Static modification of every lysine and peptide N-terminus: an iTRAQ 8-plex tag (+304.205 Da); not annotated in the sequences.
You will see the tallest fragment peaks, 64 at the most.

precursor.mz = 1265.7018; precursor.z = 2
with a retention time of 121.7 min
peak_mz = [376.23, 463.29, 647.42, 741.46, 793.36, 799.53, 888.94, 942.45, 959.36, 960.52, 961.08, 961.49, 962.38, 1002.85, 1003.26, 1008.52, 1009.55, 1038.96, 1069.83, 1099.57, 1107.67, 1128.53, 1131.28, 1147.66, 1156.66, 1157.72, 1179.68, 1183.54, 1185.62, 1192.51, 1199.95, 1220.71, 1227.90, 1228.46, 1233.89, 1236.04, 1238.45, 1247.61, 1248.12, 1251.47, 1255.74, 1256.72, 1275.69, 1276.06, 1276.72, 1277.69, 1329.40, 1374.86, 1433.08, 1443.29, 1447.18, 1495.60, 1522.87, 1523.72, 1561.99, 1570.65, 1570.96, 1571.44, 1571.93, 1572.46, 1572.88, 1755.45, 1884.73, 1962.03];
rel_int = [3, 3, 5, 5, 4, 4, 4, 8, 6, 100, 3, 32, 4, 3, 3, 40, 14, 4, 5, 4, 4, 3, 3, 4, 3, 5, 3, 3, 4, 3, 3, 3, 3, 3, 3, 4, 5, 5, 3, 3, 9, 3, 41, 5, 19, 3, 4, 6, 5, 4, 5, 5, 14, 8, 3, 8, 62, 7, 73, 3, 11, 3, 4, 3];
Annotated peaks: y7 = 741.46, y10 +PIG = 1008.52, y11 +V = 1107.67, y13 +PA = 1275.69, y14 +V = 1374.86, y16 +PV = 1570.96, b1 +A = 376.23, b2 +S = 463.29, b4 +PS = 647.42, b7 +PTD = 960.52, b9 +PV = 1156.66, b10 +V = 1255.74, b13 +PAV = 1522.87, y10 isotope = 1009.55, b13 isotope = 1523.72
Suggested sequence: ASPSPTDPVVPAVPIGPPPAGFR
Conf.: strong, 90%
Alternative assignments: none found
PTMs: only the fixed ones
Formula: C110[13C]7H184N29[15N]O32
Calculated mass: 2529.3898 Da
Precursor error: -0.3 ppm
Intensity explained: 51%
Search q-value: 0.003
Organism: Homo sapiens
Observed mass: 2529.389 Da
Order not shown by the fragments: P3-S4, P5-D7, P8-V9, P11-A12, P14-G16, P17-R23

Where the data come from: Source species: Homo sapiens. Digestion enzyme: trypsin. Spectra from Orbitrap Fusion ETD, fragmentation method CID. MS2 resolution: low (0.5 m/z tolerance).